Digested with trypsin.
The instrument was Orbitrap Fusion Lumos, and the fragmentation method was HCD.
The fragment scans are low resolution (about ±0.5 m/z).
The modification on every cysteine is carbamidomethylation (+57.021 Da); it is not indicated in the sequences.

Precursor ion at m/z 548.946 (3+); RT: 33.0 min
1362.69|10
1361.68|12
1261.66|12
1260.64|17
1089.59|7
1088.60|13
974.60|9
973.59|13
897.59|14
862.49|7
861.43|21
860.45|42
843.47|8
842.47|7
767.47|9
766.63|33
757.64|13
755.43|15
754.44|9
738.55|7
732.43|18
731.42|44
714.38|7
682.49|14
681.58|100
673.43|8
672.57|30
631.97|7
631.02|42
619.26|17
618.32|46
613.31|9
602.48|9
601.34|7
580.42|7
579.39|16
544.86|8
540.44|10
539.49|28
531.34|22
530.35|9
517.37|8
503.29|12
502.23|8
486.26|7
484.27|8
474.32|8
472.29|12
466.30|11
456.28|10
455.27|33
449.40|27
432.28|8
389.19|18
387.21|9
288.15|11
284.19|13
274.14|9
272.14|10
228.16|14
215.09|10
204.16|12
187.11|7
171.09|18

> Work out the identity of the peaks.
455.27 → y4
228.16 → y4++
618.32 → y5
731.42 → y6
860.45 → y7
973.59 → y8
1088.60 → y9
544.86 → y9++
602.48 → y10++
1260.64 → y11
631.02 → y11++
766.63 → y14++
171.09 → b2
601.34 → y5-NH3
714.38 → y6-NH3
842.47 → y7-H2O
843.47 → y7-NH3
757.64 → y14-H2O++
284.19 → y2 or b3
672.57 → b13-H2O++ or y12-H2O++
681.58 → y12++ or b13++
1361.68 → y12 or b13
456.28 → y4 iso1
619.26 → y5 iso1
732.43 → y6 iso1
861.43 → y7 iso1
974.60 → y8 iso1
1089.59 → y9 iso1
1261.66 → y11 iso1

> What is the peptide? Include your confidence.
LGITGDDLELYGNHK
Assignment confidence: 99%
Competing matches: n/a